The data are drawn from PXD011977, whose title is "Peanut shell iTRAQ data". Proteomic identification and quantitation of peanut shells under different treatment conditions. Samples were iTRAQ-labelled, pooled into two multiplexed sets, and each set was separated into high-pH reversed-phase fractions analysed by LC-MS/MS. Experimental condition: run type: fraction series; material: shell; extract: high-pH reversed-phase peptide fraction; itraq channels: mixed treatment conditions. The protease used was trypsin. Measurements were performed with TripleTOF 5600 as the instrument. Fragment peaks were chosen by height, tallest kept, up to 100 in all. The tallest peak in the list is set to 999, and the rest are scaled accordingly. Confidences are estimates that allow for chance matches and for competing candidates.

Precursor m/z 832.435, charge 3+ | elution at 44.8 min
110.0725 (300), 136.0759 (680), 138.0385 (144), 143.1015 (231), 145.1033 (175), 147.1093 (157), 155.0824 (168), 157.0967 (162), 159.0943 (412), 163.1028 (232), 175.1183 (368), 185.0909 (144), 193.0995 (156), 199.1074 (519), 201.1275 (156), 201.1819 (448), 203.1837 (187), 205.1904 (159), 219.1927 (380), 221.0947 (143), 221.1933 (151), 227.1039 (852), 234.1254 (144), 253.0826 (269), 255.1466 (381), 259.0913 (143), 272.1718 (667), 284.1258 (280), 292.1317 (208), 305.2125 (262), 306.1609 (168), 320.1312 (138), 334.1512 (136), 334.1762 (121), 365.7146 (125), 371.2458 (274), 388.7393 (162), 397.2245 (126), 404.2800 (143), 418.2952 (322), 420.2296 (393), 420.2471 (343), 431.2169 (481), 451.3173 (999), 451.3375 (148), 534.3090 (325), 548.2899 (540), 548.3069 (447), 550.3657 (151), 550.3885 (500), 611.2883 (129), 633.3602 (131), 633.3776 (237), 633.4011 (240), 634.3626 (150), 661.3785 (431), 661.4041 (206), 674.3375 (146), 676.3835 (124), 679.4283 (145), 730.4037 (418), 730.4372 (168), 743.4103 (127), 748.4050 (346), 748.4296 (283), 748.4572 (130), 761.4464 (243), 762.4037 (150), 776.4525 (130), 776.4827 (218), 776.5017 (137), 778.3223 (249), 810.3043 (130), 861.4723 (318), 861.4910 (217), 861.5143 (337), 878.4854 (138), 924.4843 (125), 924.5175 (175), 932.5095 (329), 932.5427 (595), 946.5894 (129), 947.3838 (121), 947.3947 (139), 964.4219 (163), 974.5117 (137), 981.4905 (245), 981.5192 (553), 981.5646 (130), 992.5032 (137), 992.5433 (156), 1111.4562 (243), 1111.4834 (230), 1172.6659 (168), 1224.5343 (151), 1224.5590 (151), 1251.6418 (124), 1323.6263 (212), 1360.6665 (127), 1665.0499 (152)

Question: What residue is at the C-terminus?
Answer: Lysine (K).

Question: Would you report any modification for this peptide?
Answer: Yes, as follows: an iTRAQ 8-plex tag on K18.

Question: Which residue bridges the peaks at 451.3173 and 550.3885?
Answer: Observed 99.0712, residue mass 99.0684, matched to valine (V).

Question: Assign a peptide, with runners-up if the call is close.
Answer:
#1 WFDTNYHFIVPELGPEVK[+304.2054] [high]

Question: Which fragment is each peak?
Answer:
110.0725  imm. H
136.0759  imm. Y
159.0943  imm. W
305.2125  cleaved tag
306.1609  a2
334.1512  b2
388.7393  y4++
451.3173  y1
550.3885  y2
679.4283  y3
776.4827  y4
810.3043  b6-NH3
946.5894  y6
947.3838  b7-NH3
1111.4562  b8
1172.6659  y8
1224.5590  b9
1323.6263  b10

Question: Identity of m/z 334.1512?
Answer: mz=334.1512; ion=b2; description=the first 2 residues (WF), charge 1+

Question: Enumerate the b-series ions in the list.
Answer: b2, b8, b9 and b10.

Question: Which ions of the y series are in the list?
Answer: y1, y2, y3, y4, y6 and y8.